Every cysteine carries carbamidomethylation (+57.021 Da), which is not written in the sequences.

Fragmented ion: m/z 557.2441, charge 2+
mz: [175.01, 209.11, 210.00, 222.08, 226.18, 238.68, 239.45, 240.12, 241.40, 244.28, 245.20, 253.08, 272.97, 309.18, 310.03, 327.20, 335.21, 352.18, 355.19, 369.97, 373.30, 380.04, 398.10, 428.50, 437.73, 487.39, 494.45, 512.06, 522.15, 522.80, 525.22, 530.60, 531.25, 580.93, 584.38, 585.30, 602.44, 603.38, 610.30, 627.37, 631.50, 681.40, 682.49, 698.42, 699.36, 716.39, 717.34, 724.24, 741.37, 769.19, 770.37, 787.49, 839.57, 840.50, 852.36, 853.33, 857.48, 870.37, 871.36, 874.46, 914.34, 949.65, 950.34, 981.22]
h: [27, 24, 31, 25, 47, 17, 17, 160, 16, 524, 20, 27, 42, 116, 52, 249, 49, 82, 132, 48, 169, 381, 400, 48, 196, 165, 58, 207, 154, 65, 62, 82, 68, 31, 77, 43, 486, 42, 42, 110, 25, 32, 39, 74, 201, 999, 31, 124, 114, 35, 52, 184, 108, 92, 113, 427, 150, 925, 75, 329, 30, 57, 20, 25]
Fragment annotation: y2+ (244.28), y3+ (373.30), y4+ (487.39), y5+ (602.44), y6+ (716.39), y7+ (787.49), y8+ (874.46), y8++ (437.73), b2+ (240.12), b3+ (327.20), b4+ (398.10), b6+ (627.37), b7+ (741.37), b8+ (870.37), y2-H2O+ (226.18), y3-H2O+ (355.19), y5-H2O+ (584.38), y6-H2O+ (698.42), y6-NH3+ (699.36), y7-NH3+ (770.37), y8-NH3+ (857.48), b2-H2O+ (222.08), b3-H2O+ (309.18), b6-NH3+ (610.30), b7-NH3+ (724.24), b8-H2O+ (852.36), b8-NH3+ (853.33), b9-NH3+ (950.34), y5+ isotope (603.38), y6+ isotope (717.34), b8+ isotope (871.36)
Peptide call: (-17.03)-QQSANDNEPK - firm, 99%
Modifications: cyclisation to pyroglutamate on the N-terminus | Intensity explained: 76% | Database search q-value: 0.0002 | Source protein: Uncharacterized protein YurQ (yurQ, O32158) | Location: 17-26 | Precursor neutral mass: 1112.474 Da | Residues whose order the peaks leave open: Q1-Q2, P9-K10

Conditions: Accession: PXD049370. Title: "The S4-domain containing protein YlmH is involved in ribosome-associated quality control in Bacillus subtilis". Sample source (organism): Bacillus subtilis subsp. subtilis str. 168. Recorded for this sample: strain: 168; material: cells; medium: LB; extract: anti-FLAG affinity pull-down, in-gel tryptic digest. Cleaved with trypsin. The peptides were measured on Q Exactive Plus. The fragment scans are low resolution (about ±0.5 m/z).